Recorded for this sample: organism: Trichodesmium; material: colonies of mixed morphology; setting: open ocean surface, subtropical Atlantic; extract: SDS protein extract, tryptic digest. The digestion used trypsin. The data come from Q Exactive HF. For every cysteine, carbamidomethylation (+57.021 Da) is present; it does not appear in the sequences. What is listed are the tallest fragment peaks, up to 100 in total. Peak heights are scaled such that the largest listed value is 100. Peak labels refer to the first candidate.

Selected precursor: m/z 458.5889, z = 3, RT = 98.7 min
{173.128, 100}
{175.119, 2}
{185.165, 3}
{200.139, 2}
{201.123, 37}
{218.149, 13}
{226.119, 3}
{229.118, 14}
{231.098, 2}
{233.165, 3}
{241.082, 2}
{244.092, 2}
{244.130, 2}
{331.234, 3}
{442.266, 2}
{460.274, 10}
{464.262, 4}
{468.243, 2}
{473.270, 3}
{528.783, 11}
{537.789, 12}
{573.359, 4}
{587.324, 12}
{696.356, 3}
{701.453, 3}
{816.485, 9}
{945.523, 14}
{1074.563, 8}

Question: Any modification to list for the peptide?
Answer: No, none to report.

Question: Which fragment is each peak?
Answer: 218.149 y2 +AK, 331.234 y3 +L, 460.274 y4 +E, 573.359 y5 +I, 701.453 y6 +K, 816.485 y7 +D, 945.523 y8 +E, 473.270 y8^2, 1074.563 y9 +E, 537.789 y9^2, 587.324 y10^2 +V, 201.123 b2 +SL, 200.139 y2-H2O, 442.266 y4-H2O, 464.262 y8-H2O^2, 528.783 y9-H2O^2, 173.128 a2, 229.118 int(VE), 244.130 int(DK)

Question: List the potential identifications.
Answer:
1) SLVEEDKIELAK - good
2) SLVEEDKLELAK - speculative
These differ only by I and L, which have the same mass.

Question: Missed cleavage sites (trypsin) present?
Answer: Number missed: 1, directly after K7.